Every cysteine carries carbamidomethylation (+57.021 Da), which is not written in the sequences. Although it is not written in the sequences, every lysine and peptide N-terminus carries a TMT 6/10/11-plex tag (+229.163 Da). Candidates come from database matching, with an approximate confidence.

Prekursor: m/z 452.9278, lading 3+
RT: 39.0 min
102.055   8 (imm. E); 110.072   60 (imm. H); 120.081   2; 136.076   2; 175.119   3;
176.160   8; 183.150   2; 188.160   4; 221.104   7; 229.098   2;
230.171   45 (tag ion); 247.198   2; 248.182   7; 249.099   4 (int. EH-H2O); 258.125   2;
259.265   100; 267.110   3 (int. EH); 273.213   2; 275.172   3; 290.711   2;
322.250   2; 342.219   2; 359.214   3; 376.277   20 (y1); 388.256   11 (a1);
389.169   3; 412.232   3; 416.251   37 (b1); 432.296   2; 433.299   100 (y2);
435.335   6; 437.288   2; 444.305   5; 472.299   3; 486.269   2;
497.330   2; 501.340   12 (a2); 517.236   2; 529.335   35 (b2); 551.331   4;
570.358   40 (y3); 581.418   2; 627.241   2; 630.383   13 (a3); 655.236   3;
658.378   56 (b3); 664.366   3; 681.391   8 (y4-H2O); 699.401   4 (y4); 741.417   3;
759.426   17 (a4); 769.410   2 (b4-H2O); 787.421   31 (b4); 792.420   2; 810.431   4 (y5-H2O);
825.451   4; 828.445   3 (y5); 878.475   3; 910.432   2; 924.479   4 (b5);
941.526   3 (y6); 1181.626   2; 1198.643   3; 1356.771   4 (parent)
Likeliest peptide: WLEEHGK [confident]
Modified residues: only the fixed ones
Elemental formula: C57[13C]8H99N13[15N]2O16
Monoisotopic mass: 1355.7603 Da
Precursor error: +0.9 ppm
Matched intensity: 71%
Bonds covered: 6 of 6
Species: Bacillus subtilis
Neutral mass: 1355.762 Da
Stretches of unproven order: none

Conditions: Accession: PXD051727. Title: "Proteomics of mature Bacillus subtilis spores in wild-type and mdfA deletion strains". Sample species: Bacillus subtilis PY79. Recorded for this sample: strain: PY79; material: mature spores; extract: high pH reversed-phase peptide fraction; fraction: 4. The protein sample was treated with trypsin for digestion. Note that the instrument was Orbitrap Fusion.